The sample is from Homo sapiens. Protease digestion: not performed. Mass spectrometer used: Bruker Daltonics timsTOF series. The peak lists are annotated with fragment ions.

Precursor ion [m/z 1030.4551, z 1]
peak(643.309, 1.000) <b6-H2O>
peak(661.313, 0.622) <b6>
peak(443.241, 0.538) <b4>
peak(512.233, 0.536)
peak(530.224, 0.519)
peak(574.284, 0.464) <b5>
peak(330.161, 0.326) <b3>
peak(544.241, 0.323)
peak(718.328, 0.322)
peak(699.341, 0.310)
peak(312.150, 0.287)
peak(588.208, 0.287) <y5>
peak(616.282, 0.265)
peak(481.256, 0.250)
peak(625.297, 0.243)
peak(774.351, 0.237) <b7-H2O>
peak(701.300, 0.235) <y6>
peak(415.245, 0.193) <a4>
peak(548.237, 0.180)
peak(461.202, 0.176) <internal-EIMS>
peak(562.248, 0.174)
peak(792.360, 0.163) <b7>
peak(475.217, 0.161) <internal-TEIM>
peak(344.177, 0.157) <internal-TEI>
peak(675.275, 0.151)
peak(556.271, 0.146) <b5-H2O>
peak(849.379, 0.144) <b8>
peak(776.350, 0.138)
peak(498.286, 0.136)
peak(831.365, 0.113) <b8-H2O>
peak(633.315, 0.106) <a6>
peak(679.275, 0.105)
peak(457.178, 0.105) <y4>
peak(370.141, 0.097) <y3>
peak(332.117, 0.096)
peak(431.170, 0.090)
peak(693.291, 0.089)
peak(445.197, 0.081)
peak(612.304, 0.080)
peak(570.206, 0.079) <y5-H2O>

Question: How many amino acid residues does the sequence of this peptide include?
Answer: It has 9 residues.

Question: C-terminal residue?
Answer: Y, tyrosine.

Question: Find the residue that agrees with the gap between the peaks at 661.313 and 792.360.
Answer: It works out to 131.047, which fits methionine (M) (residue mass 131.040).

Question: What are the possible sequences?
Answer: {"VTEIMSMGY": "fairly high, 95%", "TELMVSMGY": "very low, 5%"}
More than one peptide fits the precursor and some of the fragments.

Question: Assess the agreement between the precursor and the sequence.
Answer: Calc. m/z 1030.4584, error -3.2 ppm.

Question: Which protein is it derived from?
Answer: UV excision repair protein RAD23 homolog B (RAD23B, P54727), residues 194 to 202.

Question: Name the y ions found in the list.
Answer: y3, y4, y5 and y6.

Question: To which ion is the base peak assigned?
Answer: The ion observed at m/z 643.309 is b6-H2O. It represents the first 6 residues (VTEIMS), charge 1+ after loss of water.